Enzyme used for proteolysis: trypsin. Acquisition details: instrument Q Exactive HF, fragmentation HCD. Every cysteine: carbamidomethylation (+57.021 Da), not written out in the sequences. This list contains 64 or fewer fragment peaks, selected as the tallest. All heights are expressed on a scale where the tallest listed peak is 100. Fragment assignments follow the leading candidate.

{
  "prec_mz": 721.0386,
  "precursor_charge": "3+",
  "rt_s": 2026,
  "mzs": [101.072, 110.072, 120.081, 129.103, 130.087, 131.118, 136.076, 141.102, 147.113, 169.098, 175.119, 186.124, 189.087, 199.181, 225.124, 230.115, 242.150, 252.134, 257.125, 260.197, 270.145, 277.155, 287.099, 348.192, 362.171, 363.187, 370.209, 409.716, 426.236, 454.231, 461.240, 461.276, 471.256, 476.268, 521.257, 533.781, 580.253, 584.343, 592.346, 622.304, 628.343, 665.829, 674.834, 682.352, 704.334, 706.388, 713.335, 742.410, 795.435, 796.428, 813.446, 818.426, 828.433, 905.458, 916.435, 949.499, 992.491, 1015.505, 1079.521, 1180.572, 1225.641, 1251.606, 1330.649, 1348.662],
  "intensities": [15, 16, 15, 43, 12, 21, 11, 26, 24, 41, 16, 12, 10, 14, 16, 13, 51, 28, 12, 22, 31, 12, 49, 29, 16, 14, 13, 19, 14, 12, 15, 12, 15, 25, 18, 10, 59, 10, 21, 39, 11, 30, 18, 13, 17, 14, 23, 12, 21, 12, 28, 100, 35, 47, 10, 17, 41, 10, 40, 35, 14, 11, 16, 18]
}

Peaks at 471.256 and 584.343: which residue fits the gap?
With a residue mass of 113.084, leucine or isoleucine (L/I) matches the gap of 113.087.

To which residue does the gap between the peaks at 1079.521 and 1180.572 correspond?
Between the peaks lies a gap of 101.051, matching threonine (T), for which the residue mass is 101.048.

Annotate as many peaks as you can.
101.07	Q immonium
129.10	y1-H2O+
130.09	y1-NH3+
141.10	int. AP-CO
147.11	y1+
169.10	int. AP
189.09	int. TS
225.12	b2-NH3+
230.12	int. QT
242.15	b2+
252.13	int. PAT-H2O
257.13	int. QQ
270.15	int. PAT
363.19	y3+
370.21	b3+
409.72	y8++
454.23	b4-NH3+
471.26	b4+
521.26	y5+
584.34	b5+
622.30	y6+
665.83	y14-H2O++
674.83	y14++
742.41	b7+
795.44	b8-H2O+
796.43	b8-NH3+
813.45	b8+
818.43	y8+
905.46	y9+
992.49	y10+
1015.51	y21-H2O++
1079.52	y11+
1180.57	y12+
1251.61	y13+
1330.65	y14-H2O+
1348.66	y14+

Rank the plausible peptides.
IQQTLSAAPATSSSPVTSASEK
Probability correct: 99%
Close rivals: nothing close

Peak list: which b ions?
b2, b3, b4, b5, b7 and b8.

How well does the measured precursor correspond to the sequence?
Calc. m/z 721.0376, error +1.4 ppm.

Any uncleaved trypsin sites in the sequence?
None.

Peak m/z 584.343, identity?
m/z 584.343: b5+, the first 5 residues (IQQTL), charge 1+.